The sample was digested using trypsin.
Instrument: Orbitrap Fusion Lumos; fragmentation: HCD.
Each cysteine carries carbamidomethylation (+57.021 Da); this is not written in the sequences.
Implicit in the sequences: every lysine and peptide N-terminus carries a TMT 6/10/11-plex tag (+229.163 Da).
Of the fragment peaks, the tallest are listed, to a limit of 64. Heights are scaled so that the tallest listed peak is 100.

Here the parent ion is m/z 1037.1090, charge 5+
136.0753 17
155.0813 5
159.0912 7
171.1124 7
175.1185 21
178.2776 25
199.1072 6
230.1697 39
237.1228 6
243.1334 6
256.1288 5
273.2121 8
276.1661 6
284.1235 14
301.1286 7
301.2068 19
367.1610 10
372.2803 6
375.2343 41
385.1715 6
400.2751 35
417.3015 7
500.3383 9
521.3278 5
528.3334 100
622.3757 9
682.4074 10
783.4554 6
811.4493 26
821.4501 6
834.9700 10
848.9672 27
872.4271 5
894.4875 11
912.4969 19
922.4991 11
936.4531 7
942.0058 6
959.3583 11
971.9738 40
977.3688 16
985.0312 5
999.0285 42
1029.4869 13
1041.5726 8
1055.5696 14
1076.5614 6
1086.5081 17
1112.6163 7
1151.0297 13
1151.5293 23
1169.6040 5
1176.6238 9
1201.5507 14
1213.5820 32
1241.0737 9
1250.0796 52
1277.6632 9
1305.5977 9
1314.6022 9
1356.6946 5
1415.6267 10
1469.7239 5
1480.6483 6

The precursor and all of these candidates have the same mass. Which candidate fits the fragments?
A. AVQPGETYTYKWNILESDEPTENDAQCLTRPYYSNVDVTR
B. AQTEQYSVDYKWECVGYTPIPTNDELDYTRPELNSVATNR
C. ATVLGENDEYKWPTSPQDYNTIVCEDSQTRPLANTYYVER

A (AVQPGETYTYKWNILESDEPTENDAQCLTRPYYSNVDVTR). The b and y ions that match come to 25 for A, 2 for B and 3 for C.

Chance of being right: 0.99
Peak identities: 136.08 Y immonium, 155.08 internal-PG, 159.09 W immonium, 171.11 internal-PT-CO, 175.12 y1, 199.11 internal-PT, 230.17 cleaved tag, 237.12 y4-NH3²⁺, 243.13 internal-LE, 273.21 a1, 276.17 y2, 284.12 internal-PGE, 301.13 internal-WN, 301.21 b1, 372.28 a2, 375.23 y3, 385.17 internal-PGET, 400.28 b2, 500.34 a3, 521.33 internal-YK, 528.33 b3, 622.38 internal-TYK, 682.41 b5, 783.46 a6, 811.45 b6, 821.45 internal-YKWN, 848.97 b11²⁺, 872.43 y14²⁺, 894.49 b7-H2O, 912.50 b7, 936.45 y15²⁺, 942.01 b12²⁺, 971.97 y16²⁺, 999.03 b13²⁺, 1029.49 y17²⁺, 1055.57 b14²⁺, 1086.51 y18²⁺, 1151.03 y19²⁺, 1151.53 y19²⁺+i, 1201.55 y20²⁺, 1213.58 y10, 1241.07 y21-H2O²⁺, 1250.08 y21²⁺, 1277.66 b18²⁺, 1305.60 y22-H2O²⁺, 1314.60 y22²⁺, 1415.63 y24²⁺